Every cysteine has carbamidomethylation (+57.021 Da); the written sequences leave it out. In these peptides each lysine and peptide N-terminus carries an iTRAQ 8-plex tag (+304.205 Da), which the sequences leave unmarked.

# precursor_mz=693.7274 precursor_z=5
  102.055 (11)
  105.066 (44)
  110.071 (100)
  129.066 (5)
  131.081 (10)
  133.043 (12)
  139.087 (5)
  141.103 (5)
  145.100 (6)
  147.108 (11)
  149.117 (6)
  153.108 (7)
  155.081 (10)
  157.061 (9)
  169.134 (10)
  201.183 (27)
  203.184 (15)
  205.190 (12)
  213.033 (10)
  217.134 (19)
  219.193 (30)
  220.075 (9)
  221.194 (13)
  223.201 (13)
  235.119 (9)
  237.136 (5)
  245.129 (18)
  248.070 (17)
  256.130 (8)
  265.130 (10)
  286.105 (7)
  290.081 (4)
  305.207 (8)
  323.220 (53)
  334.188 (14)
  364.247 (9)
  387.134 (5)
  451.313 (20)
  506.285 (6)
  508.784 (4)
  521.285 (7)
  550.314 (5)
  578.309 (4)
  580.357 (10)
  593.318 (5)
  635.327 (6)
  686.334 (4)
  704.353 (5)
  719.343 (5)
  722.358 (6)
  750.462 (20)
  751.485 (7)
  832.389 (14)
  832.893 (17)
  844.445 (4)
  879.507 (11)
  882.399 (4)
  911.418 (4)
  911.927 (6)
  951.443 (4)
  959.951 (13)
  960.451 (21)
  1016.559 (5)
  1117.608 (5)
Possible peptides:
- SCESNSPFPVHPGTPECCTHEGLEK (prob. 90%)
Modifications: only the fixed ones
Chemical formula: C132[13C]14H226N40[15N]2O49S3
Backbone bonds with an ion: 11 of 24
Observed mass: 3463.601 Da
Order taken from the database: S1-N5, S6-H11, G13-T14, P15-E16, G22-L23
Marked peaks: E immonium (102.055); H immonium (110.071); C(cam) immonium (133.043); PGT internal (256.130); PVH internal (334.188); a1 (364.247); y1 (451.313); y6++ (508.784); y7-H2O++ (550.314); PFPVH internal (578.309); y2 (580.357); y9++ (719.343); y4 (750.462); y11++ (832.389); y11++ isotope (832.893); y5 (879.507); b5 (882.399); y13++ (911.418); y13++ isotope (911.927); y14-NH3++ (951.443); y14++ (959.951); y14++ isotope (960.451); y6 (1016.559); y7 (1117.608)

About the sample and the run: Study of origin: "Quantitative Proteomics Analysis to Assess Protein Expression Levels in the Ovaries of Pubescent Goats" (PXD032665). Organism of origin: Capra hircus. Recorded for this sample: strain: Anhui white goat; material: ovary; itraq mix: prepubertal and pubertal ovaries. Digestion enzyme: trypsin. Instrument | Q Exactive HF.